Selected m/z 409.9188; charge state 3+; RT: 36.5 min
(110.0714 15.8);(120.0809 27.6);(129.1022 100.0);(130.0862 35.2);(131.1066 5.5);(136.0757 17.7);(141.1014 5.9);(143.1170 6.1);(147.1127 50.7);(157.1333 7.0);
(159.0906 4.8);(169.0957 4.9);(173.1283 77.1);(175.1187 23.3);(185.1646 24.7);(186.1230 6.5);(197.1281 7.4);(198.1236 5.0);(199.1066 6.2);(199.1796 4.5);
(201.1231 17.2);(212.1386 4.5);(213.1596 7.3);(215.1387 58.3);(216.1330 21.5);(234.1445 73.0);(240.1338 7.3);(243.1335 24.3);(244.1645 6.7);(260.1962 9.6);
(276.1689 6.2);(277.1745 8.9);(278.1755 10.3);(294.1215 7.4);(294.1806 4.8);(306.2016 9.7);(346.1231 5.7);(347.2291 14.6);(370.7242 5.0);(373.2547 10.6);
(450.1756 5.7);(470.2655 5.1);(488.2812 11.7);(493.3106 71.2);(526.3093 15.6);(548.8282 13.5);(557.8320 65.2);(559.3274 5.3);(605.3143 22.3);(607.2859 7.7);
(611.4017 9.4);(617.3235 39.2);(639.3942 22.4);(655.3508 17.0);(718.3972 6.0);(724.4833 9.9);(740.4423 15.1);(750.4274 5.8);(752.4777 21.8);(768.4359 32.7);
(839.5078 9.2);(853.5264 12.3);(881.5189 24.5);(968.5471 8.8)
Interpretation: IEAIRGQILSK (99%)
PTMs: none; Formula: C54H98N16O16; Theoretical neutral mass: 1226.7347 Da; Error: -0.1 ppm; Explained intensity: 59%; Bonds covered: 6 of 10; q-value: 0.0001
Assigned peaks:
- 129.1022: y1-H2O
- 130.0862: y1-NH3
- 147.1127: y1
- 173.1283: internal-LS-CO
- 201.1231: internal-LS
- 215.1387: a2
- 216.1330: y2-H2O
- 234.1445: y2
- 243.1335: b2
- 347.2291: y3
- 493.3106: y9²⁺
- 548.8282: y10-H2O²⁺
- 557.8320: y10²⁺
- 740.4423: a7
- 750.4274: b7-H2O
- 768.4359: b7
- 853.5264: a8
- 881.5189: b8

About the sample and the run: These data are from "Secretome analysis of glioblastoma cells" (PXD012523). The sample material stems from Homo sapiens. Proteolysis: trypsin. Note that the data were acquired on Q Exactive with HCD fragmentation.